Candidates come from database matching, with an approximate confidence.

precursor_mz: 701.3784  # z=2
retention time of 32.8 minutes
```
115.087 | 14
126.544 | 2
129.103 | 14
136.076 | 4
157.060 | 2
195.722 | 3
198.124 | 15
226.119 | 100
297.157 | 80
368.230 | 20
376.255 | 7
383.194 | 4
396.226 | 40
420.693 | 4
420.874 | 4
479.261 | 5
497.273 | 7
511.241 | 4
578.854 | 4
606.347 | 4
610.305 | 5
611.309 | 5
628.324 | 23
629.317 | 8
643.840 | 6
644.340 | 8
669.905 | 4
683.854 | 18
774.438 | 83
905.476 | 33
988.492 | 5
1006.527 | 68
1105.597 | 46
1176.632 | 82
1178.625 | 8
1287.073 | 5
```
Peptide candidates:
  PQAVTMPATETKK [0.99]
Chemical formula: C60H104N16O20S | Calculated mass: 1400.7334 Da | Precursor error: +6.3 ppm | Matched intensity: 84% | Backbone bonds with an ion: 7 of 12 | Source protein: Melanoma-associated antigen D2 (MAGED2, Q9UNF1) | Taxon: Homo sapiens | Measured neutral mass: 1400.742 Da | Order not fixed by the main ion series: P1-Q2, P7-A8, T9-E10, T11-K13
Ion assignments: y3+ +TKK (376.255); y5+ +TE (606.347); y7+ +PA (774.438); y8+ +M (905.476); y9+ +T (1006.527); y10+ +V (1105.597); y11+ +A (1176.632); b2+ +PQ (226.119); b3+ +A (297.157); b4+ +V (396.226); b5+ +T (497.273); y1-H2O+ (129.103); y12-H2O++ (643.840); y12-NH3++ (644.340); b5-H2O+ (479.261); b6-H2O+ (610.305); a2+ (198.124); a4+ (368.230)

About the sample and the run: The sample originates from Homo sapiens. Peptide fragmentation: HCD.